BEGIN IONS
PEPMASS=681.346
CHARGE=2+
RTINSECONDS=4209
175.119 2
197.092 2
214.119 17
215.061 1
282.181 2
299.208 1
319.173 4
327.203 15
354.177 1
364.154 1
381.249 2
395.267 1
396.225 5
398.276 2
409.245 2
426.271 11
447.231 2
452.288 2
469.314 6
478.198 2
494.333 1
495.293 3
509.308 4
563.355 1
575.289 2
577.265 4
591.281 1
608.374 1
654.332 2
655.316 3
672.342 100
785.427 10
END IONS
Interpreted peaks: 175.119 = y1, 197.092 = b2-NH3, 214.119 = b2, 299.208 = a3, 319.173 = y3, 327.203 = b3, 354.177 = internal PQQ, 364.154 = internal LVC[+47.9847], 398.276 = a4, 409.245 = b4-NH3, 426.271 = b4, 447.231 = y4, 478.198 = internal NLVC[+47.9847], 575.289 = y5, 577.265 = b5, 654.332 = y6-H2O, 655.316 = y6-NH3, 672.342 = y6, 785.427 = y7
ID: VNLVC[+47.9847]LPQQGSR
Est. probability: 90%
Modifications: trioxidation on C5
Molecular formula: C55H96N18O20S
Calculated mass: 1360.6769 Da
Share of listed intensity explained: 85%
Bond coverage: 9 of 11
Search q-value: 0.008
Order not fixed by the main ion series: V1-N2, G10-S11

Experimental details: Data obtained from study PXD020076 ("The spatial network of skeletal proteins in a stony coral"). The sample was taken from Stylophora pistillata. The enzyme used for digestion was trypsin. Analysis was carried out on Q Exactive HF.